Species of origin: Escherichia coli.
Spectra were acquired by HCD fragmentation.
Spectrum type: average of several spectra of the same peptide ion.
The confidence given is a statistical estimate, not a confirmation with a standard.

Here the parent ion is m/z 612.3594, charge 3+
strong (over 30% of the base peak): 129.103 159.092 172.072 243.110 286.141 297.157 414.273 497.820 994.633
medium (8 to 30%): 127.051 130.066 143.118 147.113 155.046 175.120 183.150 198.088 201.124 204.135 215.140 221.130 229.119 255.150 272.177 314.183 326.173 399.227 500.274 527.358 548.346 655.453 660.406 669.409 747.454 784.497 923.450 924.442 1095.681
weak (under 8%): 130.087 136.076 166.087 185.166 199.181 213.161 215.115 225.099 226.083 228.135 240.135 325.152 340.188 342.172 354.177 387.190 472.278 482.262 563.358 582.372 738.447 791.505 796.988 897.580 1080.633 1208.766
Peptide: GNAVGVELTPLEKLPIGK
P(correct): 99%
Molecular formula: C83H143N21O25
Theoretical neutral mass: 1834.0564 Da
Matched intensity: 66%
From protein: 1-deoxy-D-xylulose-5-phosphate synthase (dxs, P77488)
Residues: 479-496
Order not fixed by the main ion series: G1-N2, G5-V6, P15-I16
Explained peaks: {"147.113": "y1", "204.135": "y2", "414.273": "y4", "527.358": "y5", "655.453": "y6", "784.497": "y7", "897.580": "y8", "994.633": "y9", "497.820": "y9 2+", "1095.681": "y10", "548.346": "y10 2+", "1208.766": "y11", "669.409": "y12 2+", "747.454": "y14 2+", "796.988": "y15 2+", "172.072": "b2", "243.110": "b3", "129.103": "y1-H2O", "130.087": "y1-NH3", "660.406": "y12-H2O 2+", "738.447": "y14-H2O 2+", "155.046": "b2-NH3", "225.099": "b3-H2O", "226.083": "b3-NH3", "325.152": "b4-NH3", "215.115": "a3", "201.124": "internal VE-CO", "215.140": "internal LT", "228.135": "internal AVG", "229.119": "internal VE", "286.141": "internal GVE", "340.188": "internal PLE", "399.227": "internal GVEL"}